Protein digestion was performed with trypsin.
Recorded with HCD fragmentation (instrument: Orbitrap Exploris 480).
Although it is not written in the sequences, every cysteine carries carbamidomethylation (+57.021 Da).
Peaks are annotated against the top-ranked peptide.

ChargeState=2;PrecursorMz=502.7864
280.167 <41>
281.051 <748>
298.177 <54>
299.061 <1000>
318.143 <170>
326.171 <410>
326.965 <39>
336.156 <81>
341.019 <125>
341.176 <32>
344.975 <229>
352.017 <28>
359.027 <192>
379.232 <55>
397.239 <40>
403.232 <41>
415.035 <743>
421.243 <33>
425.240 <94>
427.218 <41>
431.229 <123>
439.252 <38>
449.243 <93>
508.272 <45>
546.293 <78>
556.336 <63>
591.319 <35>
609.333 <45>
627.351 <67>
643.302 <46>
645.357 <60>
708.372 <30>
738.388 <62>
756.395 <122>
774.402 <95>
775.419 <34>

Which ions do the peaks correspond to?
  318.143 b(3)-H2O+
  431.229 b(4)-H2O+
  756.395 b(7)-H2O+
  774.402 b(7)+
  449.243 b(4)+
  336.156 b(3)+
  546.293 b(5)+
  627.351 b(6)-H2O+
  556.336 y(5)+
  645.357 b(6)+
  421.243 a(4)+

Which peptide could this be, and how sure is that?
TFSLPVEVL
Match confidence: confident, 99%
Runners-up: none found

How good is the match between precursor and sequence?
From the calculated m/z, 502.7868, an error of -0.7 ppm follows.

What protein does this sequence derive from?
Thiol:disulfide interchange protein DsbD N-terminal domain-containing protein (MXAN_3062, Q1D7V3), residues 163 to 171.